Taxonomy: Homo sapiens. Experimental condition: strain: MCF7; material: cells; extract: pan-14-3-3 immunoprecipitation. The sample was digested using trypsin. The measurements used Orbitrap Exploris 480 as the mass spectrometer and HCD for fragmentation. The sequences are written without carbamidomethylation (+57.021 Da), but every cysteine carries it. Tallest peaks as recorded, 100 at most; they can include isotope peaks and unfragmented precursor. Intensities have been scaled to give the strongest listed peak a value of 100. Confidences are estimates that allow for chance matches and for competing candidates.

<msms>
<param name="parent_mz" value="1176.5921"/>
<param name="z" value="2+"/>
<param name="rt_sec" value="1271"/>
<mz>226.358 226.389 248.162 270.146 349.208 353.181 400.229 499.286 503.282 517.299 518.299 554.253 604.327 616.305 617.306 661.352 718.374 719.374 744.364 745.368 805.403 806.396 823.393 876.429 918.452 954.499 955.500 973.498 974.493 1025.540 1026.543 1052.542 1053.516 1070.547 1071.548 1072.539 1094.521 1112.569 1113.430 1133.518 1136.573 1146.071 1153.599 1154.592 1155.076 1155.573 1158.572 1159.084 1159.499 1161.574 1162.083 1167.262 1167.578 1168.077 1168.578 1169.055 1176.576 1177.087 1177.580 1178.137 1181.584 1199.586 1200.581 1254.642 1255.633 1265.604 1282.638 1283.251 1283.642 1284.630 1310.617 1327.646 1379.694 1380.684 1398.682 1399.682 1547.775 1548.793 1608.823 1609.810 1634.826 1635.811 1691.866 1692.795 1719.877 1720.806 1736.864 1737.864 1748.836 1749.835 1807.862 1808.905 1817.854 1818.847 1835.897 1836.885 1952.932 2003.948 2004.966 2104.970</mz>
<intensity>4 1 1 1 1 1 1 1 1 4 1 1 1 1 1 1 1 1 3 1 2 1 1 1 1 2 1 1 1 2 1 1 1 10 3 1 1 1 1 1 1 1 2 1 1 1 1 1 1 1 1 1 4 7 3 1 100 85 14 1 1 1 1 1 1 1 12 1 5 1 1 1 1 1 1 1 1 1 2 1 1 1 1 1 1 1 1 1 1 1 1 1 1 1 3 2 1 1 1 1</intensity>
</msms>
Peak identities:
248.16 y2
270.15 int. PAT
349.21 y3
353.18 int. PPAS
400.23 b4
499.29 y5-H2O
517.30 y5
518.30 y5 isotope
604.33 y6
616.31 b6
617.31 b6 isotope
661.35 y7
718.37 y8
719.37 y8 isotope
744.36 b7
745.37 b7 isotope
805.40 y9
823.39 b8-H2O
876.43 y10
918.45 b19++
954.50 b9
955.50 b9 isotope
973.50 y11
974.49 y11 isotope
1025.54 b10
1026.54 b10 isotope
1052.54 y12-H2O
1053.52 y12-NH3
1070.55 y12
1071.55 y12 isotope
1094.52 b23-H2O++
1136.57 b11-NH3
1153.60 b11
1167.58 precursor-H2O++
1168.08 precursor-NH3++
1168.58 precursor-NH3++ isotope
1181.58 y13-H2O
1199.59 y13
1200.58 y13 isotope
1254.64 a12
1265.60 b12-NH3
1282.64 b12
1283.64 b12 isotope
1310.62 y14-NH3
1327.65 y14
1379.69 b13
1398.68 y15
1399.68 y15 isotope
1547.78 b15
1608.82 y17
1634.83 b16
1719.88 y18-NH3
1736.86 y18
1737.86 y18 isotope
1748.84 b18
1749.84 b18 isotope
1817.85 b19-H2O
1818.85 b19-H2O isotope
1835.90 b19
1836.89 b19 isotope
1952.93 y20
2003.95 b21
2004.97 b21 isotope
Proposed sequence: RATASEQPLAQEPPASGGSPATTK
ID confidence: secure, 99%
Molecular formula: C98H162N30O37 | Calculated monoisotopic mass: 2351.1717 Da | Error: -0.9 ppm | Intensity explained: 29% | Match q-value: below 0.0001 | Protein: Ladinin-1 (LAD1, O00515) | Residues: 283-306 | Observed mass: 2351.170 Da